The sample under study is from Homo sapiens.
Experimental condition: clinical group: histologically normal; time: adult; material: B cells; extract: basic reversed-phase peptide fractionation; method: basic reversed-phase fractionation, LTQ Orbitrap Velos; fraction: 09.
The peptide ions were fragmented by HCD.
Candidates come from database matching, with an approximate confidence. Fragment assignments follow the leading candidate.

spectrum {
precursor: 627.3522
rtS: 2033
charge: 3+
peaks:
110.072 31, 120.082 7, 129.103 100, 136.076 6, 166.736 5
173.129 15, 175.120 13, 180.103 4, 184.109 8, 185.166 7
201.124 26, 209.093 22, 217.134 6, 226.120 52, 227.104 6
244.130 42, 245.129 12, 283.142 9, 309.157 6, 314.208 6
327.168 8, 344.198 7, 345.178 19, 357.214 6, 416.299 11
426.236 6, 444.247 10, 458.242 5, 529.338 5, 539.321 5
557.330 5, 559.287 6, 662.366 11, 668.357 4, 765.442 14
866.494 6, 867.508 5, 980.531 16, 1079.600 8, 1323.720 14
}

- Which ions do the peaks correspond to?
  175.120 [y1 +R], 416.299 [y3 +KL], 765.442 [y6 +HPD], 866.494 [y7 +T], 980.531 [y8 +N], 1079.600 [y9 +V], 1323.720 [y11 +PF], 662.366 [y11 2+], 244.130 [b2 +DK], 345.178 [b3 +T], 444.247 [b4 +V], 557.330 [b5 +L], 226.120 [b2-H2O], 227.104 [b2-NH3], 327.168 [b3-H2O], 426.236 [b4-H2O], 539.321 [b5-H2O], 529.338 [a5], 173.129 [TV-CO internal], 201.124 [TV internal], 217.134 [PF-CO internal], 245.129 [PF internal], 314.208 [TVL internal], 344.198 [PFV internal], 357.214 [DKL internal], 458.242 [PFVN internal], 559.287 [PFVNT internal], 110.072 [imm H], 120.082 [imm F]

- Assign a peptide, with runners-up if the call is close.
  DKTVLPFVNTHPDKLR
Confidence in the match: very high, 99%

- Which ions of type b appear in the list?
  b2, b3, b4 and b5.